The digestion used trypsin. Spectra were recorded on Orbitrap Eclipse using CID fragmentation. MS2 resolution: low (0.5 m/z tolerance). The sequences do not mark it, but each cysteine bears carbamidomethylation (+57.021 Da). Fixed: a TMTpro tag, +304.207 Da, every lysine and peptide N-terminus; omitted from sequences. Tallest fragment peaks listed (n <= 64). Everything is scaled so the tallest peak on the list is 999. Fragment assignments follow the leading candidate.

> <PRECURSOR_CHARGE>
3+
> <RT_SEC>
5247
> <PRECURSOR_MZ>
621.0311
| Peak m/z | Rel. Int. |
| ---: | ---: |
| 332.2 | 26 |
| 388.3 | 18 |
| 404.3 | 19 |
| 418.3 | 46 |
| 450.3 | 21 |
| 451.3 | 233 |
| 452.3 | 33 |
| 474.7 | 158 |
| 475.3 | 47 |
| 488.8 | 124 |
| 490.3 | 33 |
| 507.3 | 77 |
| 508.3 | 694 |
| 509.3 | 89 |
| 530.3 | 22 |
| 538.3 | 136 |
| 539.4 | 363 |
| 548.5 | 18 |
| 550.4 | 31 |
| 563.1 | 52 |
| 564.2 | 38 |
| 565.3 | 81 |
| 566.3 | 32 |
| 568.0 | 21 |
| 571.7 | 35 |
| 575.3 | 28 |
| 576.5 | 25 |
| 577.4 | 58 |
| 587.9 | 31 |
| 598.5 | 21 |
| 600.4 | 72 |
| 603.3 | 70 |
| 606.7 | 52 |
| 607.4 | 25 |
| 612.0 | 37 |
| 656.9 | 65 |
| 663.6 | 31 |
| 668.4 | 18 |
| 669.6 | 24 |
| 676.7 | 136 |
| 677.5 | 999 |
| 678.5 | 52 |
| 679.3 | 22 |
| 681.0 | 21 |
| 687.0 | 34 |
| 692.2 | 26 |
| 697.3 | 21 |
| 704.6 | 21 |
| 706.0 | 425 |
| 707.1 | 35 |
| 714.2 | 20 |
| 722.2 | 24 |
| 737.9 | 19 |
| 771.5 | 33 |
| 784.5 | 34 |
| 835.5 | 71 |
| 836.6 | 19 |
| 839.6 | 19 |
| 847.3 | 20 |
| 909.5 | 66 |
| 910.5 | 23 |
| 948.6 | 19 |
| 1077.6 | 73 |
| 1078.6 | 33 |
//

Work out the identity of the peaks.
451.3 y1+ +K | 508.3 y2+ +G | 784.5 y4+ +YL | 404.3 b1+ +V | 835.5 b5+ | 418.3 b5++ | 948.6 b6+ +L | 474.7 b6++ | 1077.6 b7+ +E | 539.4 b7++ | 677.5 b9++ +YL | 706.0 b10++ +G | 490.3 y2-H2O+ | 452.3 y1+ isotope | 509.3 y2+ isotope | 836.6 b5+ isotope | 1078.6 b7+ isotope

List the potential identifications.
VCGTLLEYLGK
Estimated probability: 0.99

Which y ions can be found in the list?
y1, y2 and y4.